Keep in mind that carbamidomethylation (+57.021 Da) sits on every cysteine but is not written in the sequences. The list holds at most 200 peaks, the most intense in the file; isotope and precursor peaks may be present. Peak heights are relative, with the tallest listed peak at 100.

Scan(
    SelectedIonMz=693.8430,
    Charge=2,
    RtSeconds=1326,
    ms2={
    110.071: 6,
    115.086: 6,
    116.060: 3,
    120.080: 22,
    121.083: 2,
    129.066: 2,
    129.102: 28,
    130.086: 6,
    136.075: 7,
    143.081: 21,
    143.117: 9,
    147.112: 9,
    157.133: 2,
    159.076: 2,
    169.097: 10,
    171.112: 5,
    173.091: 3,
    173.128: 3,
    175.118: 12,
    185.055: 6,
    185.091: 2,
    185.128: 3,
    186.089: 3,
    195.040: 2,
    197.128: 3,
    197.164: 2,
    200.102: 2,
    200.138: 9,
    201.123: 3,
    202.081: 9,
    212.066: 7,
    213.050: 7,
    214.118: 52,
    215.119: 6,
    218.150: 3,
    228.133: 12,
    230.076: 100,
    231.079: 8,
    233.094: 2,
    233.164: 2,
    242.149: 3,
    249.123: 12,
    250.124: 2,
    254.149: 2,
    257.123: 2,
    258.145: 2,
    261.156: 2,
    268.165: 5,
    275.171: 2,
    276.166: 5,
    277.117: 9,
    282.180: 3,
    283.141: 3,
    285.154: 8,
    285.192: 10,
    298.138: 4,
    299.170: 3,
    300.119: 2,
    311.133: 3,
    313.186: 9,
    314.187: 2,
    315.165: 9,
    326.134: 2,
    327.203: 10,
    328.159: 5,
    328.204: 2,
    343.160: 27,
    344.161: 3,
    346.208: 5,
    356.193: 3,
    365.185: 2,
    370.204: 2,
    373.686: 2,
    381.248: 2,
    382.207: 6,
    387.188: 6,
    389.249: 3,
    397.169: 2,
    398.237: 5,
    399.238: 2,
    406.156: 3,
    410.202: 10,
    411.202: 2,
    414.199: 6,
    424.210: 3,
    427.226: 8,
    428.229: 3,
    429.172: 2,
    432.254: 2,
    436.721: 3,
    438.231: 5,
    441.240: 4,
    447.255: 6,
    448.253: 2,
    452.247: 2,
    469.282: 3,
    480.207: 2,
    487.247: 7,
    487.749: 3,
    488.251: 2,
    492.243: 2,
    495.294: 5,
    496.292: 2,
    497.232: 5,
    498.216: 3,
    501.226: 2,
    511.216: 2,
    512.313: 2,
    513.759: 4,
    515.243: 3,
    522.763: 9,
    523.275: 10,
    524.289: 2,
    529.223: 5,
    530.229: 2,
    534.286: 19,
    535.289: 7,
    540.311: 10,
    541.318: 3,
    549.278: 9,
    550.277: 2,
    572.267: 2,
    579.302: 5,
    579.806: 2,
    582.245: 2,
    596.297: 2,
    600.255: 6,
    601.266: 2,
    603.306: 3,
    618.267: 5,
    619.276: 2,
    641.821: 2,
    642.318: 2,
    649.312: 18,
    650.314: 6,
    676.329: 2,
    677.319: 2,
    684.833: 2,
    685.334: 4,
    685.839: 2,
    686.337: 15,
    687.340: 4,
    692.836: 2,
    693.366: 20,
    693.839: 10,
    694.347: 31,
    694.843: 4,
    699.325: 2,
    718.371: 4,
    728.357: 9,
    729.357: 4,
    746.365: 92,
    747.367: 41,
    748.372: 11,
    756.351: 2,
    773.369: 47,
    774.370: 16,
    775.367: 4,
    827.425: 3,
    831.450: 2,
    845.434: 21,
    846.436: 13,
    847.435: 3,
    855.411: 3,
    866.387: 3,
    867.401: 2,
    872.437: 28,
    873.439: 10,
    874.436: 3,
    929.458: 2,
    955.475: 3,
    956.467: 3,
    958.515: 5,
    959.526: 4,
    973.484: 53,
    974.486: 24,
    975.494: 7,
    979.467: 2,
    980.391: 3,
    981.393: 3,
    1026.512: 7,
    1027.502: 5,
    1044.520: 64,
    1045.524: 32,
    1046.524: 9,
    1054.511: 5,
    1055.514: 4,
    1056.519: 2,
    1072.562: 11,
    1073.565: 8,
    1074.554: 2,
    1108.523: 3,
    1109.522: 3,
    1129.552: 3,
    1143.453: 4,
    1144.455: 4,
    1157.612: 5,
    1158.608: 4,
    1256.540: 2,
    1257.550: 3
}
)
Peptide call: DNIATVSHCITR, high
Precursor error: -0.5 ppm
Matched intensity: 43%
Precursor neutral mass: 1385.671 Da
Order taken from the database: D1-N2
Fragment ions:
  110.071 imm. H
  157.133 int(IA-CO)
  173.091 int(AT)
  173.128 int(TV-CO)
  175.118 y1
  185.128 int(IA)
  200.138 int(NI-CO)
  201.123 int(TV)
  202.081 a2
  212.066 b2-H2O
  213.050 b2-NH3
  228.133 int(NI)
  230.076 b2
  231.079 b2 isotope
  276.166 y2
  299.170 int(NIA)
  315.165 a3
  326.134 b3-NH3
  343.160 b3
  344.161 b3 isotope
  387.188 y6++
  389.249 y3
  397.169 b4-NH3
  414.199 b4
  436.721 y7++
  487.247 y8++
  487.749 y8++ isotope
  488.251 y8++ 2nd isotope
  497.232 b5-H2O
  498.216 b5-NH3
  513.759 y9-H2O++
  515.243 b5
  522.763 y9++
  549.278 y4
  550.277 y4 isotope
  579.302 y10++
  579.806 y10++ isotope
  596.297 b6-H2O
  684.833 precursor-H2O++
  685.334 precursor-NH3++
  685.839 precursor-NH3++ isotope
  686.337 y5
  687.340 y5 isotope
  693.839 precursor++
  773.369 y6
  774.370 y6 isotope
  775.367 y6 2nd isotope
  855.411 y7-NH3
  872.437 y7
  873.439 y7 isotope
  874.436 y7 2nd isotope
  955.475 y8-H2O
  973.484 y8
  974.486 y8 isotope
  975.494 y8 2nd isotope
  1026.512 y9-H2O
  1027.502 y9-NH3
  1044.520 y9
  1045.524 y9 isotope
  1046.524 y9 2nd isotope
  1157.612 y10
  1158.608 y10 isotope
Looks chimeric with: GAAQNIIPSSTGAAK (2+), giving b2 129.066, y1 147.112, b3 200.102, y2 218.150, b4 328.159, y4 346.208, y5 447.255, y6 534.286, y8 718.371, y9 831.450

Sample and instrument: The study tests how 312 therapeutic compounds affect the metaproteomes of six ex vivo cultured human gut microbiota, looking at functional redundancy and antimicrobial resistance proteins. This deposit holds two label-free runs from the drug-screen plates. The sample: organism: human gut metagenome; material: feces (ex vivo cultured gut microbiota). Cleavage enzyme: trypsin. Instrument and fragmentation method: Orbitrap Exploris 480, HCD.